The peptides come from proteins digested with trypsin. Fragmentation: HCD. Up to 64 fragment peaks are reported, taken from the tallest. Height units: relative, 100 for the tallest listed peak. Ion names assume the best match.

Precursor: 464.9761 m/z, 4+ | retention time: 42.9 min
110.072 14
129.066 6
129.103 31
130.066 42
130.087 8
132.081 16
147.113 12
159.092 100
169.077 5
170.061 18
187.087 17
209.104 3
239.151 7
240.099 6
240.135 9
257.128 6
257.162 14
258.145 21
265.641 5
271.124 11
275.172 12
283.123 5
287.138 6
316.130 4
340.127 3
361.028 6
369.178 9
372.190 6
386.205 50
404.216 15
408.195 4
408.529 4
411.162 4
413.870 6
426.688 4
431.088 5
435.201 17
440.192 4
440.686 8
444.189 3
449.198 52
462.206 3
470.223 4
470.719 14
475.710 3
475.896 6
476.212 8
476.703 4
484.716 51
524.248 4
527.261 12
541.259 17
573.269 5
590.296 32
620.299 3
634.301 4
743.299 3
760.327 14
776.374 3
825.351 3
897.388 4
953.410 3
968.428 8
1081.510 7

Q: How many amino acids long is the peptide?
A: The peptide is 14 residues long.

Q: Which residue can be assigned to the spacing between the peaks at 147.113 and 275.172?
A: A gap of 128.059 fits glutamine (Q), residue mass 128.059.

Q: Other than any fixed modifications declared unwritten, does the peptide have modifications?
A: No reportable modification.

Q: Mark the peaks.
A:
147.113 y1 +K
275.172 y2 +Q
404.216 y3 +E
590.296 y4 +W
776.374 y5 +W
257.162 b2 +KQ
372.190 b3 +D
760.327 b6 +WSD
897.388 b7 +H
449.198 b7++
968.428 b8 +A
484.716 b8++
1081.510 b9 +I
541.259 b9++
634.301 b10++ +W
129.103 y1-H2O
130.087 y1-NH3
258.145 y2-NH3
386.205 y3-H2O
573.269 y4-NH3
287.138 y4-NH3++
239.151 b2-H2O
240.135 b2-NH3
271.124 b4-NH3++
743.299 b6-NH3
440.192 b7-H2O++
440.686 b7-NH3++
475.710 b8-H2O++
209.104 internal HA
316.130 internal WE
340.127 internal SDH
411.162 internal SDHA
444.189 internal WEQ
110.072 immonium H
159.092 immonium W

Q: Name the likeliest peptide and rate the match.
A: KQDWSDHAIWWEQK (99%)